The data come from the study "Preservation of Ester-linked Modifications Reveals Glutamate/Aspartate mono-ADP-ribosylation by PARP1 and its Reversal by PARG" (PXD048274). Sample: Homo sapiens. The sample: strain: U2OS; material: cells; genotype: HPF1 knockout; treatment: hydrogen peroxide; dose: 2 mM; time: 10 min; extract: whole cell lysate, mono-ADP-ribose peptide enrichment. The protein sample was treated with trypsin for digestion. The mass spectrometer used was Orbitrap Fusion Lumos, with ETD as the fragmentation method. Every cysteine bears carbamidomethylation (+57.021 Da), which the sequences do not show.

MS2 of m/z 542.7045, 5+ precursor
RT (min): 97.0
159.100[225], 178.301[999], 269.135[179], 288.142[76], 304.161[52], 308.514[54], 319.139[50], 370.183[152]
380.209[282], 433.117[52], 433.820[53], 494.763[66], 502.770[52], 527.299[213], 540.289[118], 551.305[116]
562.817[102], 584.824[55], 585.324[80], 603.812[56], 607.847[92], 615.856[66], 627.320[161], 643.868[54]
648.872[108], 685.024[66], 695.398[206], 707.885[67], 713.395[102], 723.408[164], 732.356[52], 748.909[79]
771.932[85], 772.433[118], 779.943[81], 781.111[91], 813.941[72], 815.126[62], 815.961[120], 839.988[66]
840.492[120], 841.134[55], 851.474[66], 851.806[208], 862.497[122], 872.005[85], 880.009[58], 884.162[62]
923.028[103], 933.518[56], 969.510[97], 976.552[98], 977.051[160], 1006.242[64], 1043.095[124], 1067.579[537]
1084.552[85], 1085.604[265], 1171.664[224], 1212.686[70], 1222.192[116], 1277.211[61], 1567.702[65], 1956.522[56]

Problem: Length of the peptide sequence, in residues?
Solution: Length: 25 residues.

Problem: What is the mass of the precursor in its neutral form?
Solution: Take the m/z, subtract 1.00728, multiply what remains by 5, and you get 2708.486 Da.

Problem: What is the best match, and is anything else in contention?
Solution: HNTAVSQLTKAKEALIAASETLKER [99%]

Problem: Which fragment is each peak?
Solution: 304.161 [y2 +ER], 159.100 [z1 +R], 288.142 [z2 +E], 380.209 [z6++], 494.763 [z9++ +AAS], 551.305 [z10++ +I], 607.847 [z11++ +L], 707.885 [z13++ +EA], 771.932 [z14++ +K], 695.398 [z19+++], 781.111 [z22+++ +AVS], 269.135 [c2 +HN], 370.183 [c3 +T], 540.289 [c5 +AV], 627.320 [c6 +S], 969.510 [c9 +QLT], 584.824 [c11++ +KA], 648.872 [c12++ +K], 713.395 [c13++ +E], 748.909 [c14++ +A], 976.552 [c19++], 851.474 [c24+++], 772.433 [z14++ 13C], 977.051 [c19++ 13C]

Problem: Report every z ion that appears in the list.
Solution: z1, z2, z6, z9, z10, z11, z13, z14, z19 and z22.

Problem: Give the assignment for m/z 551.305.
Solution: Ion: z10++. m/z: 551.305. Corresponds to the last 10 residues (IAASETLKER), charge 2+.

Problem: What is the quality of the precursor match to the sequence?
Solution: The calculated value is m/z 542.7037, and the resulting error is +1.5 ppm.